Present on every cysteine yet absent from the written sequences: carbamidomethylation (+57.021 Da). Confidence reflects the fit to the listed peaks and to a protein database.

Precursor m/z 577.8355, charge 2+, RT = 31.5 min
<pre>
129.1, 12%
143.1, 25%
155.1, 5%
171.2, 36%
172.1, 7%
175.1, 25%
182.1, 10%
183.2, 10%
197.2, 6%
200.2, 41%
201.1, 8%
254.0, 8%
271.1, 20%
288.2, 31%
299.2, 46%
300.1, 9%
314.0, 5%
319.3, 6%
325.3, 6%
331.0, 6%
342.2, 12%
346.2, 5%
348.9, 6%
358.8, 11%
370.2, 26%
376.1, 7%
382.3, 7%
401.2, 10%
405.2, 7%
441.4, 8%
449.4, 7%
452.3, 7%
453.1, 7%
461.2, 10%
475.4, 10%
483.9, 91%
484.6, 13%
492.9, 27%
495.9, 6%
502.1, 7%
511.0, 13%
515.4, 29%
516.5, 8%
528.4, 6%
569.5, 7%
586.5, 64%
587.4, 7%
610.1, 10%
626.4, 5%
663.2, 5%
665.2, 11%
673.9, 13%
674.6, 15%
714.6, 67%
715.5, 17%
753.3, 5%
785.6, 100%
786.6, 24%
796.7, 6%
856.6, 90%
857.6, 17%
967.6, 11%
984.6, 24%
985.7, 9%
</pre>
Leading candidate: VAQAAQANLIR
P(correct): 99%
Calculated mass: 1153.6568 Da
Mass error: -0.3 ppm
Intensity explained: 63%
Bonds covered: 10 of 10
Precursor neutral mass: 1153.656 Da
Labelled peaks: a2+ 143.1, b2+ 171.2, y1+ 175.1, a3+ or y2-NH3+ 271.1, y2+ 288.2, b3+ 299.2, a4+ 342.2, b4+ 370.2, y3+ 401.2, b5+ 441.4, y9++ 492.9, y4+ 515.4, y4+ 13C 516.5, y10++ 528.4, y5+ 586.5, y5+ 13C 587.4, y6+ 714.6, y6+ 13C 715.5, y7+ 785.6, y7+ 13C 786.6, y8+ 856.6, y8+ 13C 857.6, y9-NH3+ 967.6, y9+ 984.6, y9+ 13C 985.7

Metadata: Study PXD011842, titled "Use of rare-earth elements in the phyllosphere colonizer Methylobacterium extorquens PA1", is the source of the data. The sample was sourced from Methylorubrum extorquens PA1. Sample conditions: strain: PA1; material: bacterial cells. Digestion was done with trypsin. The spectra come from Orbitrap Fusion, and fragmentation was by HCD. Low-resolution MS/MS; allow 0.5 m/z on fragment masses.